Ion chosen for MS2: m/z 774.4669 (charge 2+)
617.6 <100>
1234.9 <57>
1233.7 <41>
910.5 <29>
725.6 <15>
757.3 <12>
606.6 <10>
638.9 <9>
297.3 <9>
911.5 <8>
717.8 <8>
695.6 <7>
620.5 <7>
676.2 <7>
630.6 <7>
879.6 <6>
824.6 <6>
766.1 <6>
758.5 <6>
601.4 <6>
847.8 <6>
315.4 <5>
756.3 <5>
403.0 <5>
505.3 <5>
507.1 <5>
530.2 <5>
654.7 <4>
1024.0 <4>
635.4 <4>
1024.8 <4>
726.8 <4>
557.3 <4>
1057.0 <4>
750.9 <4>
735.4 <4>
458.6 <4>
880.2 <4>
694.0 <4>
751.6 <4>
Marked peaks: b3-18 at 297.3, b3 at 315.4, y4 at 458.6, y12(2+) at 617.6, b6-18 at 620.5, b7 at 695.6, y14(2+) at 717.8, y7 at 725.6, y9 at 910.5, y9 isotope at 911.5, y12 at 1233.7
Match: NTVPIIGQPVAAVLR (0.99)
Monoisotopic mass: 1546.9195 Da
Precursor error: -0.2 ppm
Share of listed intensity explained: 53%
Bonds covered: 6 of 14
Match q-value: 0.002
Measured neutral mass: 1546.919 Da
Termini: one end was not made by the enzyme

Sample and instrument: Sample species: Verticillium longisporum. Sample details: strain: Vl43; material: culture supernatant (exoproteome); medium: simulated xylem medium; time: 4 days in test medium after 4 days pre-culture. For digestion, trypsin was used. Spectra were acquired by CID fragmentation; the instrument was LTQ Orbitrap Velos. The fragment scans are low resolution (about ±0.5 m/z).